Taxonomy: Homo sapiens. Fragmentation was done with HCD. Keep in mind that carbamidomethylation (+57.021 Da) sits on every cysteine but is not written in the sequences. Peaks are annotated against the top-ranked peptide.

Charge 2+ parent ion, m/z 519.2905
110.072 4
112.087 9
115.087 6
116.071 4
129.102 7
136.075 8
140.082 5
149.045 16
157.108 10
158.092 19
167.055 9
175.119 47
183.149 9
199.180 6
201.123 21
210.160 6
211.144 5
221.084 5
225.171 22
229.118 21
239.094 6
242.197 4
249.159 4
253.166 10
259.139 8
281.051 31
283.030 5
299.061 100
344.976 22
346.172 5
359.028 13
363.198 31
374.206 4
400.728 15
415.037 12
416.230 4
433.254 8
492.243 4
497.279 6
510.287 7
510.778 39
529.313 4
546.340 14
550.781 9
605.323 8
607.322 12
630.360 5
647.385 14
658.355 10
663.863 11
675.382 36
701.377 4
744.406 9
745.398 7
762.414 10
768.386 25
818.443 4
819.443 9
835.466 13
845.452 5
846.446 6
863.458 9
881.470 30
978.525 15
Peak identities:
- 175.119: y1
- 363.198: y3
- 492.243: y4
- 605.323: y5
- 768.386: y6
- 881.470: y7
- 433.254: b3
- 546.340: b4
- 675.382: b5
- 762.414: b6
- 863.458: b7
- 157.108: y1-H2O
- 158.092: y1-NH3
- 259.139: y2-NH3
- 346.172: y3-NH3
- 253.166: b2-NH3
- 416.230: b3-NH3
- 529.313: b4-NH3
- 658.355: b5-NH3
- 744.406: b6-H2O
- 845.452: b7-H2O
- 242.197: a2
- 647.385: a5
- 835.466: a7
- 510.287: precursor-H2O 2+
- 510.778: precursor-NH3 2+
- 112.087: imm. R-NH3
- 136.075: imm. Y
ID: RLYLESTR 99%
Mods: none | Monoisotopic mass: 1036.5665 Da | Precursor mass error: -0.1 ppm | Matched intensity: 47% | Bond coverage: 7 of 7 | Source protein: Polyglutamylase complex subunit TTLL1 (TTLL1, O95922) | Residues whose order the peaks leave open: none